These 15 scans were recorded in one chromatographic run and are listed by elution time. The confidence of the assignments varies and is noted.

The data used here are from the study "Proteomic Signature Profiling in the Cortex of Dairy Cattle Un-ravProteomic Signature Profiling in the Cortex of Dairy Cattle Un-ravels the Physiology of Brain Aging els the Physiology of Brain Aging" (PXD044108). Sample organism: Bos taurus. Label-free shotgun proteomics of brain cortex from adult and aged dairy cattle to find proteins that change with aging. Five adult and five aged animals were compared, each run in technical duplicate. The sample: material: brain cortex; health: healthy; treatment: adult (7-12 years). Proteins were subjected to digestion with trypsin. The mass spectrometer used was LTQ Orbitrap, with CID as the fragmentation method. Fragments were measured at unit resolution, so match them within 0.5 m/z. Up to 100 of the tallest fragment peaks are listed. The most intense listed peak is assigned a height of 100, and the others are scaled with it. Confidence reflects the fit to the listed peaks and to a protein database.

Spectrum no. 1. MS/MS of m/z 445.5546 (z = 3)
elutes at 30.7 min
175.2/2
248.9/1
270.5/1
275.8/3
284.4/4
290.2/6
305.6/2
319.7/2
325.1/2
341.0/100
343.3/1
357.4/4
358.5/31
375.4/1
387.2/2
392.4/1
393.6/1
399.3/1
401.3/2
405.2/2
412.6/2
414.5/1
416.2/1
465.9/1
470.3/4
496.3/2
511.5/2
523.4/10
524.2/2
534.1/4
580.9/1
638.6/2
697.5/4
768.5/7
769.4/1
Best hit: RKNPAAYEN[Deamidated]DR [confident]
PTMs: deamidation on N9; Error: +3.4 ppm; Observed mass: 1333.642 Da
Fragment assignments: y2 290.2; y3 405.2; y4 534.1; y5 697.5; y6 768.5; b5^2 284.4; b6 638.6; b7^2 401.3; b9^2 523.4; y3-H2O 387.2; y6+i 769.4

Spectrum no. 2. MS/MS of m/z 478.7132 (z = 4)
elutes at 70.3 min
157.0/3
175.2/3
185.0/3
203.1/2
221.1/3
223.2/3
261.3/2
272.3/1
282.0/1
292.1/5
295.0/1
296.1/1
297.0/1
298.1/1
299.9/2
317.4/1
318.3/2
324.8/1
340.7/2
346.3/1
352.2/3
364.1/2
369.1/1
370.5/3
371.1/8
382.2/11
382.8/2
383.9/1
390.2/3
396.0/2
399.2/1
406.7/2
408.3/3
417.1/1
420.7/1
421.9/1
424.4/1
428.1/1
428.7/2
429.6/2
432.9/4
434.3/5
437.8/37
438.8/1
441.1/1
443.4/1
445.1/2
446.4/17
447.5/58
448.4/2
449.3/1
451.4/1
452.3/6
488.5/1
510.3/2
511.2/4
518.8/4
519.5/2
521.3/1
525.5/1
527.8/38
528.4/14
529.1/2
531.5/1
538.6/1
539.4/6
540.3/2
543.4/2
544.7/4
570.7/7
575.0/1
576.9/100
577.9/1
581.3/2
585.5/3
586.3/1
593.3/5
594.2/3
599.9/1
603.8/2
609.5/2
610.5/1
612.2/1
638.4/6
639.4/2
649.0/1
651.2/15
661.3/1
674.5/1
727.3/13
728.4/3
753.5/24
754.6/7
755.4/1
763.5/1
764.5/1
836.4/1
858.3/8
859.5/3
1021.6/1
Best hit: SPPGLC[Carbamidomethyl]N[Deamidated]MYQDGHHAAR [confident]
PTMs: carbamidomethylation on C6 and deamidation on N7; Error: +4.4 ppm; Taxon: Bos taurus; Observed mass: 1910.824 Da
Fragment assignments: y1 175.2; y7^2 382.2; y8^2 446.4; y9^2 527.8; y10^2 593.3; y11^2 651.2; y15^3 576.9; b2 185.0; b5 452.3; b7 727.3; b8 858.3; b7+i 728.4; b8+i 859.5

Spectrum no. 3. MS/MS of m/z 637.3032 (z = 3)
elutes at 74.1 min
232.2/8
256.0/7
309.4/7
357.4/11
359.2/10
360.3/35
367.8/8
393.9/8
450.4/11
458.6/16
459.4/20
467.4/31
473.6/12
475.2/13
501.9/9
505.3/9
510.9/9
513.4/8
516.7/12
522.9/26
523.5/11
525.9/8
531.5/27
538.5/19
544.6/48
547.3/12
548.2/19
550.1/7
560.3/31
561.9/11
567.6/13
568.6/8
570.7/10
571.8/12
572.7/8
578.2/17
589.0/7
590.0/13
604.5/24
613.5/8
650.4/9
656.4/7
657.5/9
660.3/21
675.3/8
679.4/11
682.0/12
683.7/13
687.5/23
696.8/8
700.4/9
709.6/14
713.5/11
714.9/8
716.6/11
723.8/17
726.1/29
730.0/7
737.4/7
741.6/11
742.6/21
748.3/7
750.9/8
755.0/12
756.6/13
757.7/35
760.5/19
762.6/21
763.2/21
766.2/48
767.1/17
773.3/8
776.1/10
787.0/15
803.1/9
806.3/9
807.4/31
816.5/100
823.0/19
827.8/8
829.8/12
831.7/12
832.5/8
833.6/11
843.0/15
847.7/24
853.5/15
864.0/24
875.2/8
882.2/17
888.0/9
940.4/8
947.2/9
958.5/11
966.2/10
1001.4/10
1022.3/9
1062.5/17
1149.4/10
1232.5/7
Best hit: C[Carbamidomethyl]VVTAEDGTESEATVNVK picked at isotope +1 [confident]
PTMs: carbamidomethylation on C1; Taxon: Bos taurus; Observed mass: 1908.888 Da (M+1 peak)
Fragment assignments: y3 360.3; y4 459.4; y5 560.3; y7 760.5; y8 847.7; y17^2 875.2; b3 359.2; b6 660.3; b9^2 467.4; b10 1062.5; b13^2 675.3; b17^2 882.2; y6-H2O 613.5; y16-H2O^2 816.5; b5-H2O 513.4; a2 232.2

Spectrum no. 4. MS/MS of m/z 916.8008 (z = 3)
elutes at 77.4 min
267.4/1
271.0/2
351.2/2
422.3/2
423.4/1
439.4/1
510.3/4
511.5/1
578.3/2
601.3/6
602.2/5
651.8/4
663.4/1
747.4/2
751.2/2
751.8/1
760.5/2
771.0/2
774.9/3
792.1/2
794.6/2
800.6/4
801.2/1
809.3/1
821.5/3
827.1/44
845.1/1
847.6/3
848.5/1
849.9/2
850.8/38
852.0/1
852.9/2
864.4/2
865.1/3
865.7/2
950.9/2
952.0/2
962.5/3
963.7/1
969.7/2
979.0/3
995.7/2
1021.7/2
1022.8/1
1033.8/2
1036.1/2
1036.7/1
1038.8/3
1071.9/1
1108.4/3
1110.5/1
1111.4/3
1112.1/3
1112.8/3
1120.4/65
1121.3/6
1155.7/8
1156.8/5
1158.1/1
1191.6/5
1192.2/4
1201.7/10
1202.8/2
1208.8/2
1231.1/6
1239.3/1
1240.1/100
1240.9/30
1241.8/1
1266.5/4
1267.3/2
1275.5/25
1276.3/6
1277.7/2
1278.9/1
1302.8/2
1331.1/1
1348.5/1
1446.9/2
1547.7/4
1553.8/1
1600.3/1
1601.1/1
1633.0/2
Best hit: AQAPAAPADEVKPAETPAAN[Deamidated]SDQTVAVK [tentative] / AQAPAAPADEVKPAETPAANSDQ[Deamidated]TVAVK [doubtful]
Taxon: Bos taurus; Observed mass: 2747.381 Da
Fragment assignments under the best match: y8 847.6; y9 962.5; y12 1201.7; y12^2 601.3; y13^2 651.8; y16^2 800.6; y17^2 864.4; y22^2 1120.4; y23^2 1155.7; y25^2 1240.1; y25^3 827.1; y26^2 1275.5; y26^3 850.8; b6 510.3; b15 1446.9; b16 1547.7; y19-H2O^2 969.7; b5-NH3 422.3; b6+i 511.5; y8+i 848.5; y9+i 963.7; y12+i 1202.8

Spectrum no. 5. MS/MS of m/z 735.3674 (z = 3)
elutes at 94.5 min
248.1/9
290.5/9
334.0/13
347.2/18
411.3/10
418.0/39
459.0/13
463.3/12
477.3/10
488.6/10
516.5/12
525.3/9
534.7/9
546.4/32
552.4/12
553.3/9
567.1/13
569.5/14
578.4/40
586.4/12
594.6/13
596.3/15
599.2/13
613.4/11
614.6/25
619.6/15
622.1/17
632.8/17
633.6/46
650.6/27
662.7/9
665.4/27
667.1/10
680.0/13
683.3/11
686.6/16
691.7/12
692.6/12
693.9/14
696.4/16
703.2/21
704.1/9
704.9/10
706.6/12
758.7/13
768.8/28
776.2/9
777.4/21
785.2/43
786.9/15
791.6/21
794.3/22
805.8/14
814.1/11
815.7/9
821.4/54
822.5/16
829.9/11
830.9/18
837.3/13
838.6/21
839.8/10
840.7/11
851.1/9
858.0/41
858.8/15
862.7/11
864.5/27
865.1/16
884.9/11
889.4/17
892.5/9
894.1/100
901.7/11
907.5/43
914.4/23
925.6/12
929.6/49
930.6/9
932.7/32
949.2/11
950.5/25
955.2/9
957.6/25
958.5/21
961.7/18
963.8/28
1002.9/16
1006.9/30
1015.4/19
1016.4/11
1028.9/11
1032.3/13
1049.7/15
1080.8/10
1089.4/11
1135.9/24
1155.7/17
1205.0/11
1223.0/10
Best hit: KAEGAALTN[Deamidated]AAGVVESTSQAGDR [leaning]
Observed mass: 2203.080 Da
Fragment assignments: y3 347.2; y4 418.0; y5 546.4; y6 633.6; y8 821.4; y9 950.5; y10 1049.7; b13 1155.7; b13^2 578.4; b19^2 894.1; b20^2 929.6; y8+i 822.5

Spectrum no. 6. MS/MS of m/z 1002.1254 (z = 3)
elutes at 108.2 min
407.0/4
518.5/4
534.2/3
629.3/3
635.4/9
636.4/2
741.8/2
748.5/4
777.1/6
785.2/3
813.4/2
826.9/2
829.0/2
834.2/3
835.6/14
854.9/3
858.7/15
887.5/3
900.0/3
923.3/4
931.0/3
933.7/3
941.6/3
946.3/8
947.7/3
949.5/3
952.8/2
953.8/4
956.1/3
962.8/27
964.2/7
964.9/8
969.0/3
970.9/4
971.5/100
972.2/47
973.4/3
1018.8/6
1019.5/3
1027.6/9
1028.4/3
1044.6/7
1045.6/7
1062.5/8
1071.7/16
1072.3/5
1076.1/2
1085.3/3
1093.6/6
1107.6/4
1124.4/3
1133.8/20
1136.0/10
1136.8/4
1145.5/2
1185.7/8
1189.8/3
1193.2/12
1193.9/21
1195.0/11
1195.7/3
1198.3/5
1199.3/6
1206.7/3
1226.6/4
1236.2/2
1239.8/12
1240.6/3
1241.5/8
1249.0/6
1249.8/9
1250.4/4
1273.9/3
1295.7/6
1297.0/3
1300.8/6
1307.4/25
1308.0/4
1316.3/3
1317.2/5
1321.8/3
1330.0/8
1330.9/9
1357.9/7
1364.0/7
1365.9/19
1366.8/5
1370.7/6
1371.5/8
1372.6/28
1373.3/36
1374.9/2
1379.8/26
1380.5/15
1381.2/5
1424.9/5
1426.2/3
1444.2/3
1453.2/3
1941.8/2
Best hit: VC[Carbamidomethyl]MDLNETVPEYKETTEESITETER picked at isotope +1 [confident]
PTMs: carbamidomethylation on C2; Taxon: Bos taurus; Observed mass: 3003.354 Da (M+1 peak)
Fragment assignments: y5 635.4; y6 748.5; y7 835.6; y8 964.9; y9 1093.6; y11 1295.7; y12 1424.9; y13^2 777.1; y14^2 858.7; y15^2 923.3; y16^2 971.5; y18^2 1071.7; y19^2 1136.0; y20^2 1193.2; y21^2 1249.8; y22^2 1307.4; y23^2 1372.6; b9 1062.5; b16^2 956.1; b18^2 1085.3; y16-H2O^2 962.8; b9-H2O 1044.6; y5+i 636.4

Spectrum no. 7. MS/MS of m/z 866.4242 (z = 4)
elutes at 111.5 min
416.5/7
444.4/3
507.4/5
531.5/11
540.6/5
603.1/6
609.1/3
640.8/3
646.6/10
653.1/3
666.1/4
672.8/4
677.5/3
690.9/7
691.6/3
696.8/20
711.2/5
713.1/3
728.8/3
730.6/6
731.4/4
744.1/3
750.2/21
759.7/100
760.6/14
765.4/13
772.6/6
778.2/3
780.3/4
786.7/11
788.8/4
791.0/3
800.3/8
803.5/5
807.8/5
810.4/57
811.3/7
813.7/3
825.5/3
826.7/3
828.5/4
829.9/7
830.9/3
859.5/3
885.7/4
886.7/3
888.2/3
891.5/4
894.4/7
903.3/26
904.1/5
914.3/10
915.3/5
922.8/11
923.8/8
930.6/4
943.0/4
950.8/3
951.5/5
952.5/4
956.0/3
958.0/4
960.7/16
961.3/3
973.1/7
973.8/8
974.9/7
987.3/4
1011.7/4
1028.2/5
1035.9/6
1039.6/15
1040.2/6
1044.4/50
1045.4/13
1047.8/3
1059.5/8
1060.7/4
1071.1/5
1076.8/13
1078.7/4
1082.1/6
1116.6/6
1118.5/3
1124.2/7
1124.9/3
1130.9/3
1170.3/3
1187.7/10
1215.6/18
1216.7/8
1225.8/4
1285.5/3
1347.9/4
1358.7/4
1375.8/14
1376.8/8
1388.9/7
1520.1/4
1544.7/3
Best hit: AFQFVEAHGEVC[Carbamidomethyl]PAN[Deamidated]WTPESPTIKPHPTASR [tentative]
Observed mass: 3461.668 Da
Fragment assignments: y5 531.5; y7 765.4; y12^2 646.6; y14^2 759.7; y15^2 810.4; y16^2 903.3; y17^2 960.7; y19^3 696.8; y20^3 750.2; y28^3 1039.6; b8 930.6; b10 1116.6; b11 1215.6; b12 1375.8; b16^2 922.8; y19^2 or b28^3 1044.4; y11-NH3 or a11 1187.7; b11+i 1216.7; b12+i 1376.8

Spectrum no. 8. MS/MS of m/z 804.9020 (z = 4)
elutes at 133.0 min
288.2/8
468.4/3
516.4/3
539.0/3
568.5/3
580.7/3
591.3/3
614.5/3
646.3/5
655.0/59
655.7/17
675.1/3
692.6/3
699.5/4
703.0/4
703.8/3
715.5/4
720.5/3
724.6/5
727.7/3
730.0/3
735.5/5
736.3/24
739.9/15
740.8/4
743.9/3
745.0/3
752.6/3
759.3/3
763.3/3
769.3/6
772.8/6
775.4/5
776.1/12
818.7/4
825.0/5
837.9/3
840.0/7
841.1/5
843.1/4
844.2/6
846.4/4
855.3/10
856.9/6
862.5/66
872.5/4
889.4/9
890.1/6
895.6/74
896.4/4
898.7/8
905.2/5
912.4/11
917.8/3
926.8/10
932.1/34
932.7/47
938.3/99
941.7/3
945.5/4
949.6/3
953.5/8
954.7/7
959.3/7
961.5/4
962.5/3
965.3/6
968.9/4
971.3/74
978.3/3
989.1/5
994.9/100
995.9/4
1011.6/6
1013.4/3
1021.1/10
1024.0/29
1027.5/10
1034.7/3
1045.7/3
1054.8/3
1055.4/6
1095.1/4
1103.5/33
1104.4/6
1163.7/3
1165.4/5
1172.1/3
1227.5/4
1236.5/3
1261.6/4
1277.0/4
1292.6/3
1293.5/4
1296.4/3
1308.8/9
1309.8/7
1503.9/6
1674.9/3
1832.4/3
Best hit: FSAVQVLEHPWVN[Deamidated]DDGLPENEHQLSVAGK [tentative] / FSAVQVLEHPWVNDDGLPENEHQLSVAGK picked at isotope +1 [doubtful] / FSAVQVLEHPWVNDDGLPEN[Deamidated]EHQLSVAGK [doubtful] / FSAVQVLEHPWVNDDGLPENEHQ[Deamidated]LSVAGK [doubtful]
Taxon: Bos taurus; Observed mass: 3215.579 Da
Fragment assignments under the best match: y12 1308.8; y12^2 655.0; y14^2 739.9; y16^2 855.3; y17^2 912.4; y20^2 1103.5; y20^3 736.3; y21^2 1172.1; y22^2 1236.5; y23^3 862.5; y24^3 895.6; y25^3 938.3; y26^3 971.3; y28^3 1024.0; b9 1011.6; b16^2 898.7; y21-H2O^3 or y21-NH3^3 776.1; b16-H2O^2 or y24-H2O^3 889.4; y27^3 or b18-H2O^2 994.9; y12+i 1309.8

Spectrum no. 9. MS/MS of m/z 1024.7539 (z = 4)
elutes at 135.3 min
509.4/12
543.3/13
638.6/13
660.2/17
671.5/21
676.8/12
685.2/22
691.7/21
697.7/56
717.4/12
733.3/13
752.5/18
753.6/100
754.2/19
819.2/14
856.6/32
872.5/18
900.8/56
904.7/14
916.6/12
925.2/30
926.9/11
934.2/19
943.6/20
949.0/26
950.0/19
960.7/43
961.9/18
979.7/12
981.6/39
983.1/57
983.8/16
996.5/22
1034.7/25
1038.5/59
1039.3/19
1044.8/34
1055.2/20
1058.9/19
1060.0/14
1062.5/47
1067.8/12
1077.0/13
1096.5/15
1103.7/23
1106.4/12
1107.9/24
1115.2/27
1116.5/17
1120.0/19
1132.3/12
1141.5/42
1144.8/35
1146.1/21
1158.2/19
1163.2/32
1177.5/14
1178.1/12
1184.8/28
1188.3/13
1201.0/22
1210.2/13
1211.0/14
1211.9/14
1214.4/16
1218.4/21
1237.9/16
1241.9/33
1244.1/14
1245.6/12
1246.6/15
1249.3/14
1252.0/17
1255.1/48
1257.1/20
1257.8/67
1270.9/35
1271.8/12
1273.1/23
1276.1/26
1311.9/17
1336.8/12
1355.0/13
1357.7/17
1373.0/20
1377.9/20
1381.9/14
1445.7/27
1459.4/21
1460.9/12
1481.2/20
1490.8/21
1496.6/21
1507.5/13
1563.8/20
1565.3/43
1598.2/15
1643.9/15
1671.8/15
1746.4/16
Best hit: ADVQMEFIQPPKEESQETPDISITPSDVTEPLPEAAR picked at isotope +1 [fairly confident]
PTMs: none; Taxon: Bos taurus; Observed mass: 4094.986 Da (M+1 peak)
Fragment assignments: y5 543.3; y7 753.6; y13 1381.9; y20^2 1055.2; y34^3 1270.9; b9 1062.5; b18^2 1044.8; b24^2 1357.7; b27^2 1507.5; b30^2 1671.8; b22-H2O^2 1241.9

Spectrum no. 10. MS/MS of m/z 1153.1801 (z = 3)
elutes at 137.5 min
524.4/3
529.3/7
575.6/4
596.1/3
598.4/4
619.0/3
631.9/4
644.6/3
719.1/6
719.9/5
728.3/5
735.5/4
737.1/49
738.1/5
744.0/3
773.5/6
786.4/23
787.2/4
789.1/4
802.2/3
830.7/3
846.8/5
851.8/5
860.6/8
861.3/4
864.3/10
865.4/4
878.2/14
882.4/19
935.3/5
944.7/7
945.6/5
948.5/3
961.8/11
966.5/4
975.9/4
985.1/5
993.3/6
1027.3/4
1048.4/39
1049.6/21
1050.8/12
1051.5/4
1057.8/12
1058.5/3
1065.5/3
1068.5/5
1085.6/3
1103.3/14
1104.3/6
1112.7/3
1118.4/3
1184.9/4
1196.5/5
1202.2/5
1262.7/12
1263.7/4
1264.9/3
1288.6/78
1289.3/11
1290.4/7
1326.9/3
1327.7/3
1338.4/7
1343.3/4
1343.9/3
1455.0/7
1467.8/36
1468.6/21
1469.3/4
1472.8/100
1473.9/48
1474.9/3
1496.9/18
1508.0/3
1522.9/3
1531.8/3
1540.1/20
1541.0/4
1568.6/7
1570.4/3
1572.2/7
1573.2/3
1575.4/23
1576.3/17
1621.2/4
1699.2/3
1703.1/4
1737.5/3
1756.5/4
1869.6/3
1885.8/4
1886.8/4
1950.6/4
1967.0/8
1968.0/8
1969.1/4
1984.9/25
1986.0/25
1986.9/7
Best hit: FC[Carbamidomethyl]ASGPYVGEDC[Carbamidomethyl]PQ[Deamidated]WMVPITISTSEDSSHAK [leaning] / FC[Carbamidomethyl]ASGPYVGEDC[Carbamidomethyl]PQWMVPITISTSEDSSHAK picked at isotope +1 [doubtful]
Taxon: Bos taurus; Observed mass: 3456.518 Da
Fragment assignments under the best match: y5 529.3; y6 644.6; y7 773.5; y8 860.6; y9 961.8; y10 1048.4; y12 1262.7; y14 1472.8; y14^2 737.1; y15^2 786.4; y19^2 1057.8; y23^2 1288.6; y24^2 1338.4; y26^2 1467.8; y27^2 1496.9; y28^2 1540.1; b8 882.4; b10 1068.5; b15^2 878.2; b8-H2O 864.3; b8-H2O+i 865.4; y10+i 1049.6; y12+i 1263.7; y14+i 1473.9

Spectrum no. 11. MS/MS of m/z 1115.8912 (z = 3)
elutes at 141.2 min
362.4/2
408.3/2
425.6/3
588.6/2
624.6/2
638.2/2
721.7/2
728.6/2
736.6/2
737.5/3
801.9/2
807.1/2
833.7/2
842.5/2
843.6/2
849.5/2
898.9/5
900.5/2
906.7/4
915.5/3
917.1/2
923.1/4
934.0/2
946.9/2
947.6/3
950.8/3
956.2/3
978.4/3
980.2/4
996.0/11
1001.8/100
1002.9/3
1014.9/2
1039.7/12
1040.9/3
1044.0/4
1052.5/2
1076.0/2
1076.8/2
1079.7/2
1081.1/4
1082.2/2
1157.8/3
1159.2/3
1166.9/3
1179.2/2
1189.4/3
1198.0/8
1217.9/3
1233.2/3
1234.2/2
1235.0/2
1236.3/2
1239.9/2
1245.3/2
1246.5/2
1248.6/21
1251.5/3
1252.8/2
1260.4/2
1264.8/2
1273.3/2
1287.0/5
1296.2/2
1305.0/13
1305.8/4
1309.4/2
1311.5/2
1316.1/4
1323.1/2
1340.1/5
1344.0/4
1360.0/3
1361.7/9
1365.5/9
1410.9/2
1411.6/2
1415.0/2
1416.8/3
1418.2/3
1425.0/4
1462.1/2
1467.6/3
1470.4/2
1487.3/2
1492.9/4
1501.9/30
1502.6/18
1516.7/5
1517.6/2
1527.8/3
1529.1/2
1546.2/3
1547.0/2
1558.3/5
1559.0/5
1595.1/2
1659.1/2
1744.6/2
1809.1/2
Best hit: TPDPNVLLTPQ[Deamidated]EEDHLEGDTEVDVIAEQLK [leaning] / TPDPNVLLTPQEEDHLEGDTEVDVIAEQLK picked at isotope +1 [doubtful]
Taxon: Bos taurus; Observed mass: 3344.652 Da
Fragment assignments under the best match: y8 915.5; y13 1416.8; y17^2 956.2; y21^2 1198.0; y22^2 1248.6; y23^2 1305.0; y24^2 1361.7; y27^2 1516.7; b7 737.5; b24^2 1323.1; y14-H2O 1527.8

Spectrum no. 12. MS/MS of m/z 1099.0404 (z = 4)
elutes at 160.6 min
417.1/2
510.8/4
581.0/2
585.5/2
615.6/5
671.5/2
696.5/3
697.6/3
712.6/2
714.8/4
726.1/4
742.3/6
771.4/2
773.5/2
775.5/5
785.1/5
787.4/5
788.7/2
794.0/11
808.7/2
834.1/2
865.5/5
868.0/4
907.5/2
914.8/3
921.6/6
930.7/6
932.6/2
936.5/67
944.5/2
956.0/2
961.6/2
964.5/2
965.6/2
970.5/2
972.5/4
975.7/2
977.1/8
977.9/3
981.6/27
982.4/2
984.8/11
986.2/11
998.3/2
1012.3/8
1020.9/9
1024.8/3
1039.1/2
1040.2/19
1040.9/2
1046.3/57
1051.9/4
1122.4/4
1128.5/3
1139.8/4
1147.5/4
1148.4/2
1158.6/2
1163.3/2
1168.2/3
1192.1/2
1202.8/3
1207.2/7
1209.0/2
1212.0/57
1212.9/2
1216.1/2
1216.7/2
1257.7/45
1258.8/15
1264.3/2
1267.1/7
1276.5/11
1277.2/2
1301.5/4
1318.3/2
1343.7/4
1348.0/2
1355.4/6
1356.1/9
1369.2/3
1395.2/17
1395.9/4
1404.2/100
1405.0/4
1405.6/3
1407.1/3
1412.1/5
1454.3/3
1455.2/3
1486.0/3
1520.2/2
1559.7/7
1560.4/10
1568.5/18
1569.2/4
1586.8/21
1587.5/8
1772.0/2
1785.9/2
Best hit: RSDSYQEDIYPMTPGTEPALTPDEWLGGIN[Deamidated]RDPVLMSLK [leaning]
Observed mass: 4392.132 Da
Fragment assignments: y20^2 1128.5; y22^2 1212.0; y23^2 1276.5; y25^2 1356.1; y26^2 1404.2; y26^3 936.5; y27^2 1455.2; y29^2 1569.2; y29^3 1046.3; b8 981.6; b10 1257.7; b13 1586.8; b13^2 794.0; b17^2 986.2; y26-H2O^2 1395.2; b17-H2O^2 977.1; b8+i 982.4; b10+i 1258.8

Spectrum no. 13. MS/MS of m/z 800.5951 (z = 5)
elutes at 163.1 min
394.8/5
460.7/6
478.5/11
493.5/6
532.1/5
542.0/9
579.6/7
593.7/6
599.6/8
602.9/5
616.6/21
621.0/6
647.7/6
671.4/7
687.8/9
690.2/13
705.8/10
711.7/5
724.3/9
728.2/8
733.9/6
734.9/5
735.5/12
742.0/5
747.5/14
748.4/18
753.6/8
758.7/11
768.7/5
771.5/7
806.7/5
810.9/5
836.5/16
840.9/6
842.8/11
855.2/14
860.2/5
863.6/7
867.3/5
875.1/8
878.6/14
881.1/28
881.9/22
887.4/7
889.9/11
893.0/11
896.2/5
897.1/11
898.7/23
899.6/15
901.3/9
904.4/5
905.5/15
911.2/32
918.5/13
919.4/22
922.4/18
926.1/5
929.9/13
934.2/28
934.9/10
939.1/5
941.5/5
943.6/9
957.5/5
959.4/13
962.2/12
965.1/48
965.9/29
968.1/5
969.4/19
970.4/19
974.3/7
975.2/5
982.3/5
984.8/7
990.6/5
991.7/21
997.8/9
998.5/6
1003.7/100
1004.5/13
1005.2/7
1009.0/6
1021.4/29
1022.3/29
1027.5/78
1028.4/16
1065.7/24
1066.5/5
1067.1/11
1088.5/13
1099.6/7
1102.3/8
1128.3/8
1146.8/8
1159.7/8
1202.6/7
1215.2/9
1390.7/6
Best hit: HQVLEQALADYAQTIHQLAASSQDMIDHEHPENTR picked at isotope +2 [leaning] / HQVLEQALADYAQ[Deamidated]TIHQLAASSQDMIDHEHPENTR picked at isotope +1 [doubtful] / HQVLEQALADYAQTIHQ[Deamidated]LAASSQDMIDHEHPENTR picked at isotope +1 [doubtful]
Taxon: Bos taurus; Observed mass: 3997.939 Da (M+2 peak)
Fragment assignments under the best match: y12^2 747.5; y14^2 855.2; y15^2 898.7; y17^2 969.4; y21^2 1215.2; b8 919.4; b9 990.6; b6 or y6-H2O 735.5; y25^3 or b17-H2O^2 965.1; b10-NH3 or y29^3 1088.5

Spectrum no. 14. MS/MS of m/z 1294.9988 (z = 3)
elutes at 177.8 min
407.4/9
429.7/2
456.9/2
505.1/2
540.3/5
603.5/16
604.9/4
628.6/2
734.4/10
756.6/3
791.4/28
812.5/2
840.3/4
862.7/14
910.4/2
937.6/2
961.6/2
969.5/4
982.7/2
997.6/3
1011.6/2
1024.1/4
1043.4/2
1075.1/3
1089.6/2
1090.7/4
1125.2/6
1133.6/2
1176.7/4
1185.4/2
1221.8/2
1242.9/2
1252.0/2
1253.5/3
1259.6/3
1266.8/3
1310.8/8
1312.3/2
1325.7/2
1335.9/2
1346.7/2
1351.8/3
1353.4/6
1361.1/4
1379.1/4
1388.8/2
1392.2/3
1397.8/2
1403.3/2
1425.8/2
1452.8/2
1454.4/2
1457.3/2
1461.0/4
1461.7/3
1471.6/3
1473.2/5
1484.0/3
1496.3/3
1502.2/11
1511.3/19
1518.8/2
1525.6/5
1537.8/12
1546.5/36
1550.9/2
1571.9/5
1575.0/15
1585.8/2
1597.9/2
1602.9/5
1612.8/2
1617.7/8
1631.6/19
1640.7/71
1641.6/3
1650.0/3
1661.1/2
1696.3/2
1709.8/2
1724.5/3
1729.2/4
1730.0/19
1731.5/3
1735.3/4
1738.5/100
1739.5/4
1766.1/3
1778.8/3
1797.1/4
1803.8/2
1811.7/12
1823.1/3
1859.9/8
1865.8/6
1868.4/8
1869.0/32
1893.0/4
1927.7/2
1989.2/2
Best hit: SPLEEC[Carbamidomethyl]AEGEPFHIVTPLLESWALSQVAGMPVFLK picked at isotope +1 [fairly confident]
PTMs: carbamidomethylation on C6; Taxon: Bos taurus; Observed mass: 3881.975 Da (M+1 peak)
Fragment assignments: y3 407.4; y5 603.5; y6 734.4; y7 791.4; y8 862.7; y11 1176.7; y18 1989.2; y27^2 1484.0; b20^2 1125.2; b28^2 1546.5; b30^2 1640.7; b32^2 1738.5; b33^2 1811.7; b34^2 1868.4; b16-H2O 1778.8; b30-H2O^2 1631.6; b27-NH3^2 or b27-H2O^2 1502.2; b29^2 or y29-H2O^2 1575.0; b34-H2O^2 or b34-NH3^2 1859.9

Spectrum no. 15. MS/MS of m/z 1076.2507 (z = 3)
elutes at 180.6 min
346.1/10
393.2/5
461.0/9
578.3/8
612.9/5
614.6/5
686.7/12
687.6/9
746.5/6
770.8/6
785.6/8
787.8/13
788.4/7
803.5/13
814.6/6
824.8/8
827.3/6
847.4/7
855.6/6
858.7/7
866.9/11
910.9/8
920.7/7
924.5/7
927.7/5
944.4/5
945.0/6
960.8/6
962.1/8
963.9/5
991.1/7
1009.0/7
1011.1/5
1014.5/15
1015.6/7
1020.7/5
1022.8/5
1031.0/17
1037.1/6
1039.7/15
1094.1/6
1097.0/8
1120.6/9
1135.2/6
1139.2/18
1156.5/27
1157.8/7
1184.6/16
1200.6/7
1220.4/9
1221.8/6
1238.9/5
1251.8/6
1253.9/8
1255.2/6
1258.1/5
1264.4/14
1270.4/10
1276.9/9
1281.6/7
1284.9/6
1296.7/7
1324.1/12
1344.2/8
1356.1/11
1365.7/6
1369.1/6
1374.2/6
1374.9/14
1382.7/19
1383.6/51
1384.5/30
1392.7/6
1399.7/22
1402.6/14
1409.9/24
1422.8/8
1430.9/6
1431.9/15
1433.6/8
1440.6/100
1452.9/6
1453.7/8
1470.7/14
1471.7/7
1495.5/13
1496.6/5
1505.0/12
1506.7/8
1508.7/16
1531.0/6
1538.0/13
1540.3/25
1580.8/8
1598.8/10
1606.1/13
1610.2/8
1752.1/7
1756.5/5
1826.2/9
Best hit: AC[Carbamidomethyl]TQPGETVLVTAAAGATGLAVIDVATNILQAK picked at isotope +2 [fairly confident]
PTMs: carbamidomethylation on C2; Observed mass: 3225.730 Da (M+2 peak)
Fragment assignments: y3 346.1; y6 686.7; y8 858.7; y12 1284.9; y19 1826.2; b4 461.0; b9 944.4; b11 1156.5; b14 1399.7; b15 1470.7; b17 1598.8; b22^2 1020.7; b25^2 1184.6; b27^2 1270.4; b29^2 1383.6; b30^2 1440.6; b8-H2O 827.3; b15-NH3 1453.7; b17-H2O 1580.8; b21-H2O^2 962.1; b29-H2O^2 1374.9; b31-H2O^2 1495.5; b32-H2O^2 1531.0; y29^2 or b14-NH3 1382.7; b15+i 1471.7